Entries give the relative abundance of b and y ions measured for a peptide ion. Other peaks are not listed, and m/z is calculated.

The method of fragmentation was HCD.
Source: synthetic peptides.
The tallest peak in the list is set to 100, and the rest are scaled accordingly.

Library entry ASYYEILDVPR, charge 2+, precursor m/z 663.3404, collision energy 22
159.076,6.6 = b2
175.119,3.6 = y1
272.172,75.1 = y2
322.140,28.5 = b3
371.240,31.2 = y3
485.203,15.4 = b4
486.267,75.3 = y4
502.774,8.3 = y8^2
584.306,35.8 = y9^2
599.351,100.0 = y5
614.246,30.3 = b5
627.822,2.3 = y10^2
712.435,75.8 = y6
727.330,30.5 = b6
840.414,13.6 = b7
841.478,85.1 = y7
955.441,12.1 = b8
1004.541,58.9 = y8
1054.509,12.5 = b9
1167.604,11.7 = y9
1254.636,0.7 = y10

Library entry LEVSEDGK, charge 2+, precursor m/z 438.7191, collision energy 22
147.113,4.9 = y1
204.134,5.8 = y2
243.134,73.5 = b2
317.656,1.8 = y6^2
319.161,1.6 = y3
342.202,7.4 = b3
429.234,8.4 = b4
448.204,2.5 = y4
535.236,25.6 = y5
634.304,100.0 = y6
763.347,19.7 = y7

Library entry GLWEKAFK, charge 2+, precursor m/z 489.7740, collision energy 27
147.113,31.3 = y1
171.113,24.9 = b2
294.181,9.8 = y2
343.187,1.2 = b6^2
357.192,9.2 = b3
365.218,14.0 = y3
404.721,100.0 = y6^2
486.235,5.8 = b4
493.313,19.0 = y4
614.330,2.0 = b5
622.356,39.6 = y5
685.367,9.8 = b6
808.435,82.4 = y6
832.435,14.4 = b7

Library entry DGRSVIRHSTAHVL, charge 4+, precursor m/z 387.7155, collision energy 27
132.102,17.3 = y1
231.170,9.8 = y2
270.661,0.6 = y5^2
307.839,7.1 = b8^3
314.177,2.2 = y6^2
314.674,0.8 = b6^2
329.157,1.9 = b3
336.849,1.7 = b9^3
345.202,0.6 = y9^3
368.229,3.0 = y3
370.532,0.7 = b10^3
392.725,14.9 = b7^2
407.235,1.3 = y11^3
416.189,3.6 = b4
439.266,7.3 = y4
439.897,30.8 = b12^3
460.757,3.6 = y8^2
461.254,19.6 = b8^2
472.920,3.3 = b13^3
478.276,7.0 = y13^3
504.770,2.0 = b9^2
515.257,3.5 = b5
517.299,9.2 = y9^2
540.314,4.5 = y5
555.294,9.7 = b10^2
590.813,100.0 = b11^2
627.346,1.8 = y6
628.341,2.1 = b6
659.342,30.1 = b12^2
784.442,2.1 = b7